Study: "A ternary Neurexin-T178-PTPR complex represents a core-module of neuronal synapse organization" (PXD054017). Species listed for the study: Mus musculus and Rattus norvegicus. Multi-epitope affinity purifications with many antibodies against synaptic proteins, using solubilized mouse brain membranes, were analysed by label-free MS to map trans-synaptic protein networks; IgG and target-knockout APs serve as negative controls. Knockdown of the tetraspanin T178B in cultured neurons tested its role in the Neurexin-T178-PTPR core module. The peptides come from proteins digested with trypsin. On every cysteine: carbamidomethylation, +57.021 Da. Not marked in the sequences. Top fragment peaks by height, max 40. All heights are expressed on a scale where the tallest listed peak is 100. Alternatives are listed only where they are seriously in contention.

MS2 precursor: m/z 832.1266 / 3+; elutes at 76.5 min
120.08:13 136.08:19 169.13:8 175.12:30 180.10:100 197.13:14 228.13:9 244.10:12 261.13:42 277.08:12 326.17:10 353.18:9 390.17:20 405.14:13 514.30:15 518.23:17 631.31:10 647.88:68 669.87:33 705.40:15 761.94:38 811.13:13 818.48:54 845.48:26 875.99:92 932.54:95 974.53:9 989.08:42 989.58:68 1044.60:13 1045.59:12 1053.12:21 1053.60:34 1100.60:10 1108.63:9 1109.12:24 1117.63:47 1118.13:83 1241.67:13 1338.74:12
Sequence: LM(+15.99)EQLLDILDAQLQALRPIER
Conf.: very strong
Theoretical neutral mass: 2493.3625 Da
Precursor error: -1.8 ppm
Share of listed intensity explained: 70%
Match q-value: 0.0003
Neutral mass: 2493.358 Da
Order taken from the database: L1-M2, A11-R17, P18-E20
Peak assignments: 175.12 [y1+], 197.13 [b2-CH4SO+], 261.13 [b2+], 277.08 [internal-M(+15.99)E], 326.17 [b3-CH4SO+], 390.17 [b3+], 405.14 [internal-M(+15.99)EQ], 514.30 [y4+], 518.23 [b4+], 631.31 [b5+], 647.88 [y11++], 705.40 [y12++], 761.94 [y13++], 818.48 [y14++], 875.99 [y15++], 932.54 [y16++], 989.08 [y17++], 989.58 [y17++ iso1], 1044.60 [y18-NH3++], 1108.63 [y19-H2O++], 1109.12 [y19-NH3++], 1117.63 [y19++], 1118.13 [y19++ iso1]